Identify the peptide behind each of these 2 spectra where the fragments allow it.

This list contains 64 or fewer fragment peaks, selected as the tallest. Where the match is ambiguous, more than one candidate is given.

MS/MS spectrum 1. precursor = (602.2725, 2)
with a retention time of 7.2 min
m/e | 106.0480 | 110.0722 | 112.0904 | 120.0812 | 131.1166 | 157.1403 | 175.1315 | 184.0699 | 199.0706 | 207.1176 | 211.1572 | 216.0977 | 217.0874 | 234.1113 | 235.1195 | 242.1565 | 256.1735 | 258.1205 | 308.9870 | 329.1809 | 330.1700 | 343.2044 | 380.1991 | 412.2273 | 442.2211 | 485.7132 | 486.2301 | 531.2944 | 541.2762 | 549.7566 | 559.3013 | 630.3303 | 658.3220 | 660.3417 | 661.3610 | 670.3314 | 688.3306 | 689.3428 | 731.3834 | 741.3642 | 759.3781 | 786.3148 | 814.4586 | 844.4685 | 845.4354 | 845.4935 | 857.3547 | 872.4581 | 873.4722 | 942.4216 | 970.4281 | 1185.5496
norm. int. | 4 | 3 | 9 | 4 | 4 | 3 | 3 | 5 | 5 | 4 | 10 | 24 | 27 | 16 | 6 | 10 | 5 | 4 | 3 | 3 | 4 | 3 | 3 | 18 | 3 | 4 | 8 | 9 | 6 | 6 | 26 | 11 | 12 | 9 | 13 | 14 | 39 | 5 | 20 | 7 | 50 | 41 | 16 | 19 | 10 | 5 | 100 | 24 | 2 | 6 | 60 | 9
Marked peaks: 106.0480 -> y1, 234.1113 -> y2, 256.1735 -> b2, 343.2044 -> b3, 786.3148 -> b6, 857.3547 -> b7, 970.4281 -> b8, 485.7132 -> b8++, 549.7566 -> b9++, 216.0977 -> y2-H2O, 329.1809 -> y3-H2O, 330.1700 -> y3-NH3, 412.2273 -> b4-H3PO4, 559.3013 -> b5-H3PO4, 688.3306 -> b6-H3PO4, 759.3781 -> b7-H3PO4, 380.1991 -> b7-H3PO4++, 872.4581 -> b8-H3PO4, 120.0812 -> immonium F
Candidate sequences: {"RVSS(ph)FEALQS": "90%", "RVS(ph)SFEALQS": "5%"}

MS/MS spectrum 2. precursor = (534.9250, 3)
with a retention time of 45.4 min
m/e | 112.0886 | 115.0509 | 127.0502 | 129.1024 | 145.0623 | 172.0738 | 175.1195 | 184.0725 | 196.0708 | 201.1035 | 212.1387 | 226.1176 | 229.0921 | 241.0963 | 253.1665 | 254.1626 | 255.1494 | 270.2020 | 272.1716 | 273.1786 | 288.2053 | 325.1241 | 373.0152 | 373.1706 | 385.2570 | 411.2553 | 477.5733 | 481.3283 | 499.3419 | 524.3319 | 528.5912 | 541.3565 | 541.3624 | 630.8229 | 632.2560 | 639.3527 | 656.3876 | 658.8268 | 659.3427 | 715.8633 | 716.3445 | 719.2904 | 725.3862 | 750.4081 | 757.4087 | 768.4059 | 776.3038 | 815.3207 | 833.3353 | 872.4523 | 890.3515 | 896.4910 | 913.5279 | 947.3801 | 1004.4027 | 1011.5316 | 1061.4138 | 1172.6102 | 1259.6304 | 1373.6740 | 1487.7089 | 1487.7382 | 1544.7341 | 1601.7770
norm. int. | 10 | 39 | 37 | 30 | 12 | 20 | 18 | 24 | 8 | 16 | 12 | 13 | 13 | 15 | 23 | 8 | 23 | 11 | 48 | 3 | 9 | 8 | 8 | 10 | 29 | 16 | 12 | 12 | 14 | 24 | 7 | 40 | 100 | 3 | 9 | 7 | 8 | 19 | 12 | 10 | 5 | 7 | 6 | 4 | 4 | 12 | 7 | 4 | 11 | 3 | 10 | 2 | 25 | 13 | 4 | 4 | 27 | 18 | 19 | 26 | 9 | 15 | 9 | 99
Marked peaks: -
Candidate sequences: no reliable match

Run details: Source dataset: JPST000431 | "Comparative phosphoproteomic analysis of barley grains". The study asks how abscisic acid signalling through protein phosphorylation changes during after-ripening, when barley seed dormancy is lost. Phosphoproteomes of embryos from barley grains were compared. Experimental condition: organism: Hordeum vulgare; material: seed embryo; extract: phosphopeptide enrichment (HAMMOC). The protease used was trypsin. The spectra were recorded on TripleTOF 5600.